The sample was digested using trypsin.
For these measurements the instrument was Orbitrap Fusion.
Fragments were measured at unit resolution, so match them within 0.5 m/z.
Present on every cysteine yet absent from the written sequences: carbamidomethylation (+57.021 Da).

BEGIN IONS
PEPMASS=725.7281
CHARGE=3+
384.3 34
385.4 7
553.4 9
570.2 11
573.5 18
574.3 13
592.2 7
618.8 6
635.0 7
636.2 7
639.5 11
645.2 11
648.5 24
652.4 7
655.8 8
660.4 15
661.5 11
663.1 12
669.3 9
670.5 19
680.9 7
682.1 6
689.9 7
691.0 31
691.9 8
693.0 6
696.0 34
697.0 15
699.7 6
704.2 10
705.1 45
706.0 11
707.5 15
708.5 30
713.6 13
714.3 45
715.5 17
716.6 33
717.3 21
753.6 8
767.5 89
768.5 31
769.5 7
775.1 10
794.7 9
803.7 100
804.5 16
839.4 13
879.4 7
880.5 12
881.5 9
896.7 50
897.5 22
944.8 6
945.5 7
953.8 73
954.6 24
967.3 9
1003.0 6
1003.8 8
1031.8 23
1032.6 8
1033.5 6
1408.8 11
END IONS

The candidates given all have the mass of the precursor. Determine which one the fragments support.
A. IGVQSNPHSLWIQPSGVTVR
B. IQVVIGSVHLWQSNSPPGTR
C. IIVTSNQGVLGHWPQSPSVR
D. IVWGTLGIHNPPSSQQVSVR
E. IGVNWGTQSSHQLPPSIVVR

It's E: IGVNWGTQSSHQLPPSIVVR. Per candidate, the matched b and y ions number 7 for A, 6 for B, 3 for C, 6 for D and 17 for E.

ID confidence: 99%
Ion assignments:
y(6)	670.5
y(7)	767.5
y(8)	880.5
y(12)++	660.4
y(14)++	775.1
y(15)++	803.7
y(16)++	896.7
y(17)++	953.8
y(17)+++	636.2
y(18)++	1003.0
y(18)+++	669.3
y(19)++	1031.8
b(4)	384.3
b(5)	570.2
b(12)++	648.5
b(13)	1408.8
b(13)++	705.1
b(14)++	753.6
y(15)-H2O++	794.7
b(5)-NH3	553.4
b(12)-H2O++	639.5
b(13)-H2O++	696.0
y(5) or y(10)++	573.5
b(4) iso1	385.4
y(7) iso1	768.5